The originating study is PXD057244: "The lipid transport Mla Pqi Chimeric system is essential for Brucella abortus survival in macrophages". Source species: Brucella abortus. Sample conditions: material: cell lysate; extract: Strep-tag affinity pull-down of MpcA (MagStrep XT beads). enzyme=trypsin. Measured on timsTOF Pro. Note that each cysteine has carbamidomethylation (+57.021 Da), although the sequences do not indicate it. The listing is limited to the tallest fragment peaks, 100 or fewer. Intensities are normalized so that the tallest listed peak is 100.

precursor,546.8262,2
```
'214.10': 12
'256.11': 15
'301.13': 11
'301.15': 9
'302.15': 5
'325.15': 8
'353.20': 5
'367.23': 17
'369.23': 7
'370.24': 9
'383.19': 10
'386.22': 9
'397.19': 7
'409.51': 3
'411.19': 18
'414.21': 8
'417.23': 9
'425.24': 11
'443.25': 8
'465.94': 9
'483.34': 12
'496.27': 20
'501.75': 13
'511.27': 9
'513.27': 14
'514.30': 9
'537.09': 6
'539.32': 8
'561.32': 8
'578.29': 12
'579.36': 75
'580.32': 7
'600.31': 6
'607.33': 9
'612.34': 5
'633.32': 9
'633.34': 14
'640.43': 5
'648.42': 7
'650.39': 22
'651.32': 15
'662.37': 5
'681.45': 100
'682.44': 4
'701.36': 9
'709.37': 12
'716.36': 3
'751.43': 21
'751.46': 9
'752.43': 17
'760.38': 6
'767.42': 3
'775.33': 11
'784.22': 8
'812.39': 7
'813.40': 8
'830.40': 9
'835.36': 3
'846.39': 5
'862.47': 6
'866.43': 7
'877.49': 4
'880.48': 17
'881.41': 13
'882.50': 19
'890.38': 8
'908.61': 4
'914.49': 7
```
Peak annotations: 369.23 [y3 +PPR], 579.36 [y5 +PI], 650.39 [y6 +A], 751.46 [y7 +T], 880.48 [y8 +E], 443.25 [b4], 862.47 [y8-H2O], 425.24 [b4-H2O], 496.27 [b5-H2O]
Sequences that fit: {"LVETAPIPPR": "confident"}
PTMs: none; Elemental formula: C50H85N13O14; Theoretical neutral mass: 1091.6339 Da; Matched intensity: 22%; Source protein: Bifunctional protein PutA (BruAb2_0509, Q578K6); Protein's organism: Brucella abortus; Neutral mass: 1091.638 Da